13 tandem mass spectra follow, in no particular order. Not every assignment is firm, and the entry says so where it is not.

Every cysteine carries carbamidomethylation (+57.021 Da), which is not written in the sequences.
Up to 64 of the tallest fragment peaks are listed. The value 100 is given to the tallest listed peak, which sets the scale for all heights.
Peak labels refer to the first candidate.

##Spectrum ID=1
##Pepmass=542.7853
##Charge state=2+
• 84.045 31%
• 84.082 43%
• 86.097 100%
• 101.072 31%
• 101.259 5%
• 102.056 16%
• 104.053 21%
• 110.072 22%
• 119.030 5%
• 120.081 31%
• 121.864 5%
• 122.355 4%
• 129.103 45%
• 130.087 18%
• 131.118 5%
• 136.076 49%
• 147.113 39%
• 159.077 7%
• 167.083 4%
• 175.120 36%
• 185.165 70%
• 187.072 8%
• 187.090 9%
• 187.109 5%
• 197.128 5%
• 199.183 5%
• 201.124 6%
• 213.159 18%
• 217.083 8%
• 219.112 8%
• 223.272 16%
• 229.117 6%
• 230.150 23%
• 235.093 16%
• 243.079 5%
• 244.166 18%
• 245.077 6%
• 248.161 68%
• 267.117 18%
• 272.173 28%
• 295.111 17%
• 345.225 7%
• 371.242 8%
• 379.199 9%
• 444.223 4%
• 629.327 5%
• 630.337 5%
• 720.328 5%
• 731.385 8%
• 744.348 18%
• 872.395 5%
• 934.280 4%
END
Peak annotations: imm(E-H2O) = 84.05, imm(L/I) = 86.10, imm(Q) = 101.07, imm(E) = 102.06, y1 = 175.12, a2 = 185.17, b2 = 213.16, y2 = 272.17, y3 = 371.24, y5 = 629.33, y6 = 744.35
Peptide matches:
1) VLQDEEVPR 0.99
PTMs: none | Precursor mass error: +0.0 ppm | Bonds covered: 6 of 8

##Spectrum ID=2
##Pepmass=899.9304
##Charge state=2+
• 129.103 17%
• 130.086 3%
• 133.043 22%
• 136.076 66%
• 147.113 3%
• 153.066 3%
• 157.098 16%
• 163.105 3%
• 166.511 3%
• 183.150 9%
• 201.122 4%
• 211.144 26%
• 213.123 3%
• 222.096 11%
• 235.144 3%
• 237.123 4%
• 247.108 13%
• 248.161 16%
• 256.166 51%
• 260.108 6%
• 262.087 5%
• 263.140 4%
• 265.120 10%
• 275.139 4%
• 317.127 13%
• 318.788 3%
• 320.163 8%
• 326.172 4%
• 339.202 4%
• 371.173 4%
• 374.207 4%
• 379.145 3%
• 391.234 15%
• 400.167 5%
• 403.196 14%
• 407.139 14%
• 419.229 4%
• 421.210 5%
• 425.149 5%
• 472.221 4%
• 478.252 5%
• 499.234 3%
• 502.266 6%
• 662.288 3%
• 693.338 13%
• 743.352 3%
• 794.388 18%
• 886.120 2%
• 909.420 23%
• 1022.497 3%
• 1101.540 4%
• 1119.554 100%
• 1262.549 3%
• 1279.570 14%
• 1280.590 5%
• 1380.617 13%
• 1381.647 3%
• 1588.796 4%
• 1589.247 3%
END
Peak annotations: a2 = 129.10, y1-NH3 = 130.09, imm(C(cam)) = 133.04, imm(Y) = 136.08, y1 = 147.11, b2 = 157.10, int. PI-CO = 183.15, int. PI = 211.14, int. VY-CO = 235.14, int. YT-CO = 237.12, int. YT-H2O = 247.11, y2 = 248.16, b3 = 256.17, int. TC = 262.09, int. VY = 263.14, int. YT = 265.12, int. GVY = 320.16, int. PID = 326.17, int. CPI = 371.17, a4 = 391.23, int. YTC-H2O = 407.14, b4 = 419.23, int. GVYT = 421.21, int. YTC = 425.15, int. TCPI = 472.22, y4 = 478.25, b5-H2O = 502.27, b6-H2O = 662.29, y6 = 693.34, y7 = 794.39, y8 = 909.42, y9 = 1022.50, y10-H2O = 1101.54, y10 = 1119.55, y11-NH3 = 1262.55, y11 = 1279.57, y12 = 1380.62
Peptide matches:
1) VGVYTCPIDTSQTETK 0.99
PTMs: only the fixed ones | Precursor mass error: +0.4 ppm | Bonds covered: 12 of 15

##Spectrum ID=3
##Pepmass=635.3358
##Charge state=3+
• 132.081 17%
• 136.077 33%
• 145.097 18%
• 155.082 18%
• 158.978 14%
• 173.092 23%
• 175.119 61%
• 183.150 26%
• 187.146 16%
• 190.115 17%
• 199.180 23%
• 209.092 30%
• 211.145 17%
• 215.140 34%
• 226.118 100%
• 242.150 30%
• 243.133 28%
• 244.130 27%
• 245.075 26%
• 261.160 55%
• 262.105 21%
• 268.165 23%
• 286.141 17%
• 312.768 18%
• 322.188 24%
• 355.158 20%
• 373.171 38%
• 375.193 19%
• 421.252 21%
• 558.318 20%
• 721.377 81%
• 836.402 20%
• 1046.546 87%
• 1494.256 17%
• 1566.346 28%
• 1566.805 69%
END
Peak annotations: imm(Y) = 136.08, int. TA-CO = 145.10, int. TA-H2O = 155.08, int. TA = 173.09, y1 = 175.12, int. PL-CO = 183.15, int. IT-CO = 187.15, int. PL = 211.15, int. IT = 215.14, b2-H2O = 226.12, int. EI = 243.13, b2 = 244.13, y2 = 322.19, b3-H2O = 355.16, b3 = 373.17, y3 = 421.25, y4 = 558.32, y5 = 721.38, y6 = 836.40, y8 = 1046.55
Peptide matches:
1) DKEIITASPLDYHVFR 0.99
PTMs: none | Precursor mass error: +0.8 ppm | Bonds covered: 9 of 15

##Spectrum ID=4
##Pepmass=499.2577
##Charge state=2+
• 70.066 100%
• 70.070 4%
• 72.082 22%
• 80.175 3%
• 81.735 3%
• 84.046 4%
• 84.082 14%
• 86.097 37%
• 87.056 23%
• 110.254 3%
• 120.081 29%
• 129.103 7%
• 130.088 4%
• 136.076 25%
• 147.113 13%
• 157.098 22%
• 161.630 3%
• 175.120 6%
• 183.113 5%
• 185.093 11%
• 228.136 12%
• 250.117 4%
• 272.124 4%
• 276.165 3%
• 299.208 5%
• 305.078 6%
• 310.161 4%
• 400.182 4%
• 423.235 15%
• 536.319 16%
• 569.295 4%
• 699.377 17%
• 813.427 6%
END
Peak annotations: imm(P) = 70.07, imm(L/I) = 86.10, imm(N) = 87.06, imm(F) = 120.08, imm(Y) = 136.08, a2 = 157.10, y1 = 175.12, b2 = 185.09, y2 = 276.17, y3 = 423.24, y4 = 536.32, y5 = 699.38, y6 = 813.43
Peptide matches:
1) SPNYLFTR 0.99
PTMs: none | Precursor mass error: -2.0 ppm | Bonds covered: 6 of 7

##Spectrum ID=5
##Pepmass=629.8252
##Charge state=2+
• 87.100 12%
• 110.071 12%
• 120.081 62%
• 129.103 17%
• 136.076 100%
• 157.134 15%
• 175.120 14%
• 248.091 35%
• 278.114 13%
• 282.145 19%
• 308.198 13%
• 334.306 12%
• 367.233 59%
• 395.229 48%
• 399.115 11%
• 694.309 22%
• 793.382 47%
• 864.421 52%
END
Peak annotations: imm(F) = 120.08, y1 = 175.12, b3 = 282.15, a4 = 367.23, b4 = 395.23, y5 = 694.31, y6 = 793.38, y7 = 864.42
Peptide matches:
1) [-17.0265]-QVAIAVEEFNR 0.99
PTMs: cyclisation to pyroglutamate on the N-terminus | Precursor mass error: +0.4 ppm | Bonds covered: 5 of 10

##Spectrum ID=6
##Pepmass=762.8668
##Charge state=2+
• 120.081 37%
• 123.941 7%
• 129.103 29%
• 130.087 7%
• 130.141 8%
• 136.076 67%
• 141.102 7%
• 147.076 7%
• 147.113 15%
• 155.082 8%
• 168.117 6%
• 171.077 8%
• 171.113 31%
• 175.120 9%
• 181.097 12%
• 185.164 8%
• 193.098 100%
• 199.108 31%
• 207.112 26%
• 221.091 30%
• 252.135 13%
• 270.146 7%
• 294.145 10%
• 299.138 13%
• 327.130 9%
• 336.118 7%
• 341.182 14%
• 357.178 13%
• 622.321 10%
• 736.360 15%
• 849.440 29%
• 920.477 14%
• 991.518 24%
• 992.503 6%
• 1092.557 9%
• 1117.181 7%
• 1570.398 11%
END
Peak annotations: imm(F) = 120.08, y1-H2O = 129.10, y1-NH3 = 130.09, imm(Y) = 136.08, y1 = 147.11, int. PT-CO = 171.11, int. PT-H2O = 181.10, a2 = 193.10, int. PT = 199.11, b2 = 221.09, int. PTA-H2O = 252.14, int. PTA = 270.15, b3 = 336.12, int. PTAA = 341.18, y5 = 622.32, y6 = 736.36, y7 = 849.44, y8 = 920.48, y9 = 991.52, y10 = 1092.56
Peptide matches:
1) GYDPTAAINFAQEK 0.99
PTMs: none | Precursor mass error: -4.3 ppm | Bonds covered: 9 of 13

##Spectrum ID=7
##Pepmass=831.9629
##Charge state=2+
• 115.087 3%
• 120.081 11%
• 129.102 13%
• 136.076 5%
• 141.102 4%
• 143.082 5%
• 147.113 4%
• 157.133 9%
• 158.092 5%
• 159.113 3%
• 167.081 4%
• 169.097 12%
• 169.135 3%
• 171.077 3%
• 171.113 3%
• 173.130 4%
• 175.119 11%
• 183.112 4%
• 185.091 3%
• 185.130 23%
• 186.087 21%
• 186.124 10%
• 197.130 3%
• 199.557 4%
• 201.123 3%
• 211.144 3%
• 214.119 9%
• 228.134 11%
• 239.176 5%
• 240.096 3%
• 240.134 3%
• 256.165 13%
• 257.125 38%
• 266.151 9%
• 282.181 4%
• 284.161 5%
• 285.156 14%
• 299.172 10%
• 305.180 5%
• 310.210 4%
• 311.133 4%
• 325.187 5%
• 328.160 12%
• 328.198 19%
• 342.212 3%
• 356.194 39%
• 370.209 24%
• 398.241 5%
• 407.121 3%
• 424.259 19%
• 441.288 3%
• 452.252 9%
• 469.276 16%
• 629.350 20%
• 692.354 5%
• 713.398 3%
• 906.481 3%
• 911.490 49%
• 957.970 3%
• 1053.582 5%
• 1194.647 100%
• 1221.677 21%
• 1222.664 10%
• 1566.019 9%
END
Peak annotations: a2 = 157.13, y1-NH3 = 158.09, y1 = 175.12, b2 = 185.13, b3 = 256.17, int. AAN = 257.13, int. VPS-H2O = 266.15, int. VPS = 284.16, int. ANV = 285.16, a4 = 342.21, int. AANV = 356.19, b4 = 370.21, b5-NH3 = 452.25, b5 = 469.28, y6 = 713.40, y8 = 911.49, y11 = 1194.65
Peptide matches:
1) IAANVPSVPTPEIQAR 0.90
PTMs: none | Precursor mass error: +0.7 ppm | Bonds covered: 7 of 15

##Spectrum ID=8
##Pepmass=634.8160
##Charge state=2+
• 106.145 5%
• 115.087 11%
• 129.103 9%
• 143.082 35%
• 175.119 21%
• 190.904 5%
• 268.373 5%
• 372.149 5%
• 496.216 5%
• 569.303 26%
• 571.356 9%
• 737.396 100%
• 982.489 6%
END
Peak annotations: a2 = 115.09, b2 = 143.08, y1 = 175.12, y5 = 569.30, y7 = 737.40, y10 = 982.49
Peptide matches:
1) AASGGSTPAPAPER 0.90
PTMs: none | Precursor mass error: +1.4 ppm | Bonds covered: 5 of 13

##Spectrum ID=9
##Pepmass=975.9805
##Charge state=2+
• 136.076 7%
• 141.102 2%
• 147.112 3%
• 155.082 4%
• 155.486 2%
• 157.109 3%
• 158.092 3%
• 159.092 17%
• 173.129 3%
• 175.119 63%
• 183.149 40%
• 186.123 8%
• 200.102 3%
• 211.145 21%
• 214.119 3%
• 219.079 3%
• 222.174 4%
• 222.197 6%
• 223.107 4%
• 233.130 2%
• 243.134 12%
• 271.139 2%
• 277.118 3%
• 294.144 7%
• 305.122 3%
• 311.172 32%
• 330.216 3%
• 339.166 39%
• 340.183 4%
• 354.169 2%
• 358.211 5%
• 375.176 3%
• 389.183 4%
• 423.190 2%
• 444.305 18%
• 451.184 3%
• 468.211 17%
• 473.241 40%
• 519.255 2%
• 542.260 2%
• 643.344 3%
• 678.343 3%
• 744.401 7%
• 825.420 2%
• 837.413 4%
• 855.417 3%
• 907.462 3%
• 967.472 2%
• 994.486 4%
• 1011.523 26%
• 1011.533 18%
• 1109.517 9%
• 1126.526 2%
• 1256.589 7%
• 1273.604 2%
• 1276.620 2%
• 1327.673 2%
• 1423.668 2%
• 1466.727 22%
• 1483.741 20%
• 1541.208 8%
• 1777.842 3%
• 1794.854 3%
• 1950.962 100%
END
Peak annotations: imm(Y) = 136.08, y1-H2O = 157.11, y1-NH3 = 158.09, y1 = 175.12, int. PL-CO = 183.15, int. PL = 211.15, int. LE = 243.13, a3 = 311.17, b3 = 339.17, int. PLF = 358.21, y3 = 444.31, b4-NH3 = 451.18, b4 = 468.21, int. PLFD = 473.24, y5-NH3 = 643.34, b6 = 678.34, y6-NH3 = 744.40, b7 = 825.42, y7-NH3 = 907.46, parent-NH3²⁺ = 967.47, y8-NH3 = 994.49, y8 = 1011.52, y9-NH3 = 1109.52, y9 = 1126.53, y10-NH3 = 1256.59, y10 = 1273.60, y12-NH3 = 1466.73, y12 = 1483.74, parent = 1950.96
Peptide matches:
1) [-17.0265]-QNLEPLFDSYTSELRR 0.90
PTMs: cyclisation to pyroglutamate on the N-terminus | Precursor mass error: -1.0 ppm | Bonds covered: 7 of 15

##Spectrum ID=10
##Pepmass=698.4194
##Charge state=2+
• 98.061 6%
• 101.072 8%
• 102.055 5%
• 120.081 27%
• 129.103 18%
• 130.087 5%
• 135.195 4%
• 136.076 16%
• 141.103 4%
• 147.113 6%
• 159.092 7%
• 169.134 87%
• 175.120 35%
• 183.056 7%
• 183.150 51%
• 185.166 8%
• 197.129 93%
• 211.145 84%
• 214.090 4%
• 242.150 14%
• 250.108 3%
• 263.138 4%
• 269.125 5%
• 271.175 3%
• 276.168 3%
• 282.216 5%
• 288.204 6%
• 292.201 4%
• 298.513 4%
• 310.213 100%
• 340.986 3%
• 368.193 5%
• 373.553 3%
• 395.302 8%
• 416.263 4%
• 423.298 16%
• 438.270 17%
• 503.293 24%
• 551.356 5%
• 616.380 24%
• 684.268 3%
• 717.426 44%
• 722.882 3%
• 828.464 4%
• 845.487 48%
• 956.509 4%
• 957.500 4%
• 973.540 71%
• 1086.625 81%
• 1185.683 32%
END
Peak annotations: imm(Q) = 101.07, int. PV-CO = 169.13, y1 = 175.12, a2 = 183.15, int. PV = 197.13, b2 = 211.15, int. LQ = 242.15, y2-NH3 = 271.18, a3 = 282.22, y2 = 288.20, b3-H2O = 292.20, b3 = 310.21, a4 = 395.30, y3 = 416.26, b4 = 423.30, int. PVLQ = 438.27, y4 = 503.29, b5 = 551.36, y5 = 616.38, y6 = 717.43, y7-NH3 = 828.46, y7 = 845.49, y8-NH3 = 956.51, y8 = 973.54, y9 = 1086.63
Peptide matches:
1) IPVLQQTLSQLR 0.99
PTMs: none | Precursor mass error: -0.2 ppm | Bonds covered: 10 of 11

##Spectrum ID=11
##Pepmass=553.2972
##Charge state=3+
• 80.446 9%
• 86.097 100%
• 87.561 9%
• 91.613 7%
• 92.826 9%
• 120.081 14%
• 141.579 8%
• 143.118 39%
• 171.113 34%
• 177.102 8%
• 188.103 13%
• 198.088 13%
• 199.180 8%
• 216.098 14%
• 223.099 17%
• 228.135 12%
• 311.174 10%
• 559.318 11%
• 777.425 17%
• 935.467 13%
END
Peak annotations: imm(L/I) = 86.10, a2 = 143.12, b2 = 171.11, b3 = 228.14
Peptide matches:
1) AVGLAGDELTVEQLSR 0.60
2) other 0.40

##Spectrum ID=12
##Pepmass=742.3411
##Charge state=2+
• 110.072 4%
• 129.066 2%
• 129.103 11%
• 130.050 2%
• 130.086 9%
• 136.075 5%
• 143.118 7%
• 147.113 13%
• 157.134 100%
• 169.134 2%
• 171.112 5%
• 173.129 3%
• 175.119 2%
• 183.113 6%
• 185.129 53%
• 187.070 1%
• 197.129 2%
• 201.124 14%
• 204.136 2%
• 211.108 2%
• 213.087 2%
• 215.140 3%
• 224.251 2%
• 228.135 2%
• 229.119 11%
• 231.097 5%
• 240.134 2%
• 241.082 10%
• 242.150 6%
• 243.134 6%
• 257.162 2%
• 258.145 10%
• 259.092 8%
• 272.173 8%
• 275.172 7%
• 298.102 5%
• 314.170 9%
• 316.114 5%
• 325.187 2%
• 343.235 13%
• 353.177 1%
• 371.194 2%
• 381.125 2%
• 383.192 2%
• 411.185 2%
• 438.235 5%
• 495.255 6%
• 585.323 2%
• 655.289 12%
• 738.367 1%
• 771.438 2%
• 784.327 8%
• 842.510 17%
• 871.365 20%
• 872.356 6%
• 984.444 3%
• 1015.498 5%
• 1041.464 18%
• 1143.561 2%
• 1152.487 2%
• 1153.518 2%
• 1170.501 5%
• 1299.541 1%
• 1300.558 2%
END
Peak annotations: y1-H2O = 129.10, y1-NH3 = 130.09, imm(Y) = 136.08, int. GL-CO = 143.12, y1 = 147.11, a2 = 157.13, int. GL = 171.11, int. LS-CO = 173.13, int. LS-H2O = 183.11, b2 = 185.13, int. EG = 187.07, int. LS = 201.12, int. LE-CO = 215.14, int. EE-CO = 231.10, int. EE-H2O = 241.08, int. LE = 243.13, y2-H2O = 257.16, y2-NH3 = 258.15, int. EE = 259.09, y2 = 275.17, int. EEG-H2O = 298.10, b3 = 314.17, int. EEG = 316.11, y3 = 438.24, y4 = 495.26, y5 = 655.29, y6 = 784.33, y7 = 871.37, y8 = 984.44, y9 = 1041.46, y10-H2O = 1152.49, y10 = 1170.50, y11 = 1299.54
Peptide matches:
1) ALEEGLSECGYQK 0.99
PTMs: only the fixed ones | Precursor mass error: +1.1 ppm | Bonds covered: 11 of 12

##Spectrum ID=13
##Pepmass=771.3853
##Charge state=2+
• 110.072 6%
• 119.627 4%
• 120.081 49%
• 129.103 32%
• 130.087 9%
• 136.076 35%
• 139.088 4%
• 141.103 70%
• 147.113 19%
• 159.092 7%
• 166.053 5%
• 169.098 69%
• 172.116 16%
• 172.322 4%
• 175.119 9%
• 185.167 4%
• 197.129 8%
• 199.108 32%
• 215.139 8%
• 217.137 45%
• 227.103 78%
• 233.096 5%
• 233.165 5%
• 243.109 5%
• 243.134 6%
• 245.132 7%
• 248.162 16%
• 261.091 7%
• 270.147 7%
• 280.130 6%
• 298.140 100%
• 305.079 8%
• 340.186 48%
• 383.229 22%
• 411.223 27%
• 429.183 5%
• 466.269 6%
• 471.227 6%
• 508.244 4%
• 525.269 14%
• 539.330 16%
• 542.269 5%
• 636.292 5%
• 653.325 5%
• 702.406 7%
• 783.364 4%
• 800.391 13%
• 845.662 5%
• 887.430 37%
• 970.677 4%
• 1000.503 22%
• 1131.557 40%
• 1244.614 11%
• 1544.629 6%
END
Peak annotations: imm(F) = 120.08, y1-H2O = 129.10, y1-NH3 = 130.09, imm(Y) = 136.08, a2 = 141.10, y1 = 147.11, b2 = 169.10, int. PE-CO = 199.11, int. EI-CO = 215.14, int. IM-CO = 217.14, int. PE = 227.10, int. QN = 243.11, int. EI = 243.13, int. IM = 245.13, y2 = 248.16, a3 = 270.15, b3-H2O = 280.13, b3 = 298.14, int. PEI = 340.19, a4 = 383.23, b4 = 411.22, int. PEIM = 471.23, y4-NH3 = 508.24, y4 = 525.27, b5 = 542.27, y5-NH3 = 636.29, y5 = 653.33, y6-NH3 = 783.36, y6 = 800.39, y7 = 887.43, y8 = 1000.50, b10 = 1131.56
Peptide matches:
1) APEIMLSFQNYTK 0.99
PTMs: none | Precursor mass error: -2.3 ppm | Bonds covered: 11 of 12

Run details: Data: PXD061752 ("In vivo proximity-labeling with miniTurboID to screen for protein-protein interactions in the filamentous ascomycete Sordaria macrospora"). The biological material was derived from Sordaria macrospora. The digestion used trypsin. Spectra from Q Exactive HF. Fragment m/z values are singly charged equivalents where a charge could be assigned, and as recorded otherwise.